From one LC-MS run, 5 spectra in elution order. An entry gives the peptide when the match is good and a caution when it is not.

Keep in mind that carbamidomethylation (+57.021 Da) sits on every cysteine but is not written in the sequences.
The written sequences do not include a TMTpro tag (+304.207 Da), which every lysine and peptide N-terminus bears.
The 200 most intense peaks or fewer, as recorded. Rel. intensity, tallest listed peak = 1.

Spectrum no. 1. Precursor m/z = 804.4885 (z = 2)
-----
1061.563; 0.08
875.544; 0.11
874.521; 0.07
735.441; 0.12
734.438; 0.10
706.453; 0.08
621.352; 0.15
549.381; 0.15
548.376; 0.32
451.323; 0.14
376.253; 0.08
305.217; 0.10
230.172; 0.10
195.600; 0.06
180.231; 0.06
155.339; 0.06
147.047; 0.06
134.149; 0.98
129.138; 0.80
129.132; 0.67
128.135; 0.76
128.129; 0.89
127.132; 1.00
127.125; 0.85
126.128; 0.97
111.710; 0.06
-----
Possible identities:
1. ASGTLPTQPK	probable
PTMs: only the fixed ones | Elemental formula: C59[13C]14H124N14[15N]4O21 | Bonds covered: 5 of 9 | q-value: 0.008 | Organism: Mus musculus
Peak assignments:
mz,ion
126.128,tag reporter
127.125,tag reporter
127.132,tag reporter
128.129,tag reporter
128.135,tag reporter
129.132,tag reporter
129.138,tag reporter
134.149,tag reporter
305.217,intact tag
376.253,b1+
451.323,y1+
548.376,y2+
549.381,y2+ isotope
621.352,b4+
734.438,b5+
874.521,y5+

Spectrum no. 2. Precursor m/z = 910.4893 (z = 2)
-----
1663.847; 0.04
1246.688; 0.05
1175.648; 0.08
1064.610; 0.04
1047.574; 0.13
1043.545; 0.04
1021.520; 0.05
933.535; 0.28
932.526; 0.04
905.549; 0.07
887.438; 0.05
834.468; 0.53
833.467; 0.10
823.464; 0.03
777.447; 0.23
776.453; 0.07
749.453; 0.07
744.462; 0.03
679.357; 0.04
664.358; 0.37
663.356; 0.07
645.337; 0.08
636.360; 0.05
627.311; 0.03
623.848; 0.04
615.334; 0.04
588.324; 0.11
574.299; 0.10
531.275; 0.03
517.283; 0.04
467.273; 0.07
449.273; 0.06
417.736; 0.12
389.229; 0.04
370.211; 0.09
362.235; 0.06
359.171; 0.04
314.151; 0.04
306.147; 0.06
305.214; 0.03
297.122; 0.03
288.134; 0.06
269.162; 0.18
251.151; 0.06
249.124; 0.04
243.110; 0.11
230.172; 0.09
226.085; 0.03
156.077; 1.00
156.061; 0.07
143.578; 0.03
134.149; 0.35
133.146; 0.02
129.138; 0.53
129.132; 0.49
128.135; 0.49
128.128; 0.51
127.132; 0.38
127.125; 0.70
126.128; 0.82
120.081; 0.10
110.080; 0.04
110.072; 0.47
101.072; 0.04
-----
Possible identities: no confident match

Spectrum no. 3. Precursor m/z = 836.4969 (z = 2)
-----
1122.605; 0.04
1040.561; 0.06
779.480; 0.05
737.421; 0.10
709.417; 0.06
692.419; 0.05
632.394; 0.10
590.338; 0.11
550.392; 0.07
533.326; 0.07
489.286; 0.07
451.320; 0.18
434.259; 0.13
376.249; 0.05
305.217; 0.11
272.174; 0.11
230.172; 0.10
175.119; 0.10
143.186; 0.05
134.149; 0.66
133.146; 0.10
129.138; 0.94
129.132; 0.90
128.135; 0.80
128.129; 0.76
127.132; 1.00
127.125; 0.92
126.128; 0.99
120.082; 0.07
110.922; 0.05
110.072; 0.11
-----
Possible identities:
1. EVVFVEDVK	favoured
Peak assignments:
mz,ion
120.082,immonium F
126.128,tag reporter
127.125,tag reporter
127.132,tag reporter
128.129,tag reporter
128.135,tag reporter
129.132,tag reporter
129.138,tag reporter
133.146,tag reporter
134.149,tag reporter
305.217,intact tag
434.259,b1+
451.320,y1+
533.326,b2+
550.392,y2+
632.394,b3+
1122.605,b7+

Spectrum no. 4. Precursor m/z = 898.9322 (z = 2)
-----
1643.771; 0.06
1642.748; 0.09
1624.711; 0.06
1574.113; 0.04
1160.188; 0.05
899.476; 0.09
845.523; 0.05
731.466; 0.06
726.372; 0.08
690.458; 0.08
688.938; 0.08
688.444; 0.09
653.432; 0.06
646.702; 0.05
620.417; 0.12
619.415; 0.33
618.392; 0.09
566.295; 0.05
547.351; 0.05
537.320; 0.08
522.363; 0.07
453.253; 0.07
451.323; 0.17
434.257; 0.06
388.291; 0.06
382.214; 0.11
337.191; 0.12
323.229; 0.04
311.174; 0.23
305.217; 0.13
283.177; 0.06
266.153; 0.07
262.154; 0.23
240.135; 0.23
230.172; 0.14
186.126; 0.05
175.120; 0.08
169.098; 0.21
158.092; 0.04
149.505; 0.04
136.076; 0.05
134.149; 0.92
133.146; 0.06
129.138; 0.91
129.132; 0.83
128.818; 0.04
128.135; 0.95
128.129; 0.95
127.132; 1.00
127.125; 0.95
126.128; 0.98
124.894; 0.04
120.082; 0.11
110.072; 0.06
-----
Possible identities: not identified

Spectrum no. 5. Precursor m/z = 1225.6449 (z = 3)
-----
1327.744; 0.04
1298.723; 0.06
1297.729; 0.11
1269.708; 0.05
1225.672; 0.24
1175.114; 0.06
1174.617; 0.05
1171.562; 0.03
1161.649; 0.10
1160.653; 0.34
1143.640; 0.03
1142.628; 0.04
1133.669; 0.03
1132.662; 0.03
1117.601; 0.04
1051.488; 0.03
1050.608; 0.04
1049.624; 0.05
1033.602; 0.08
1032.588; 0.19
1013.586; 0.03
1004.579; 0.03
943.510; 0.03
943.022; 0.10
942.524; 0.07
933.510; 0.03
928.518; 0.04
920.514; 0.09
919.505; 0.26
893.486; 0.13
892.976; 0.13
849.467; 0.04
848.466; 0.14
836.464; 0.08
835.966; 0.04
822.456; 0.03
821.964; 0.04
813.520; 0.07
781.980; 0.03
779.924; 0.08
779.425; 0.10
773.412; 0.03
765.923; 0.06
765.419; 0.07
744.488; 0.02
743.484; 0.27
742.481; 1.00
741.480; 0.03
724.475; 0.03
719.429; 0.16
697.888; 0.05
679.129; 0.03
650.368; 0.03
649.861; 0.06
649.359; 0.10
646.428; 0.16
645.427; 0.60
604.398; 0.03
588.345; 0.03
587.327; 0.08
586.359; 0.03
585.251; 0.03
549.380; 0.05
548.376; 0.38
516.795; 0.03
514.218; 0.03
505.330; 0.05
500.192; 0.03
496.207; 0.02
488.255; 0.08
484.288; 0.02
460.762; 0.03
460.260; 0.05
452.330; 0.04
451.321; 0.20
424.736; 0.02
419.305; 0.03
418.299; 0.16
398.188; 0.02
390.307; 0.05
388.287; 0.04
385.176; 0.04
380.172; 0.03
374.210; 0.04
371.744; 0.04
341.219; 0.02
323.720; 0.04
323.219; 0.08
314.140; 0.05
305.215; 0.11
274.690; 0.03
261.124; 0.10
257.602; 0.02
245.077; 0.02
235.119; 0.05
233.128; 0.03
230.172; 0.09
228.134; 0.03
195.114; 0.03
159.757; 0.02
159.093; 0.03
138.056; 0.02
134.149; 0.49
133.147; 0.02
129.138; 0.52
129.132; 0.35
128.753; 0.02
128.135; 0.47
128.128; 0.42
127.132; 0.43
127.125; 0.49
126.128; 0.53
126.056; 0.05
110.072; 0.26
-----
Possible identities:
1. ISVDEALQHPYINVWYDPSEAEAPPPK isolated at M+1	probable
PTMs: only the fixed ones | Elemental formula: C157[13C]14H255N35[15N]4O50 | Bonds covered: 22 of 26
Peak assignments:
mz,ion
110.072,immonium H
126.128,tag reporter
127.125,tag reporter
127.132,tag reporter
128.128,tag reporter
128.135,tag reporter
129.132,tag reporter
129.138,tag reporter
133.147,tag reporter
134.149,tag reporter
159.093,immonium W
195.114,internal PP
228.134,internal IN
233.128,internal PY-CO
235.119,internal HP
245.077,internal DE
261.124,internal PY
274.690,y2++
305.215,intact tag
323.219,y3++
323.720,y3++ isotope
371.744,y4++
374.210,internal PYI
385.176,internal PSEA
390.307,a1+
418.299,b1+
419.305,b1+ isotope
451.321,y1+
488.255,internal PYIN
505.330,b2+
514.218,internal PSEAE
548.376,y2+
549.380,y2+ isotope
585.251,internal PSEAEA
604.398,b3+
645.427,y3+
646.428,y3+ isotope
649.359,b9++
649.861,b9++ isotope
650.368,b9++ 2nd isotope
697.888,b10++
719.429,b4+
724.475,y4-H2O+
742.481,y4+
743.484,y4+ isotope
744.488,y4+ 2nd isotope
779.425,b11++
779.924,b11++ isotope
813.520,y5+
835.966,b12++
836.464,b12++ isotope
848.466,b5+
849.467,b5+ isotope
892.976,b13++
893.486,b13++ isotope
919.505,b6+
920.514,b6+ isotope
933.510,b14-H2O++
942.524,b14++
943.022,b14++ isotope
1013.586,y7+
1032.588,b7+
1132.662,a8+
1133.669,a8+ isotope
1142.628,y8+
1143.640,y8+ isotope
1160.653,b8+
1161.649,b8+ isotope
1174.617,b17++
1175.114,b17++ isotope
1269.708,a9+
1297.729,b9+
1298.723,b9+ isotope

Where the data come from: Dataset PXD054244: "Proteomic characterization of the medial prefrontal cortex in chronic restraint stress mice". Sample from Mus musculus. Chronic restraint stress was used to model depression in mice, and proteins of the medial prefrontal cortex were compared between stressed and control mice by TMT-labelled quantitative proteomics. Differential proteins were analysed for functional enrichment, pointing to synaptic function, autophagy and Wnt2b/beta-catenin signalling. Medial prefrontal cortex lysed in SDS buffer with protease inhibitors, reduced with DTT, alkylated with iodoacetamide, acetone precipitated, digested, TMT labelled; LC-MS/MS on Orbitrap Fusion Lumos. Experimental condition: material: medial prefrontal cortex. The proteins were cleaved with trypsin. Acquisition was done on Orbitrap Fusion Lumos.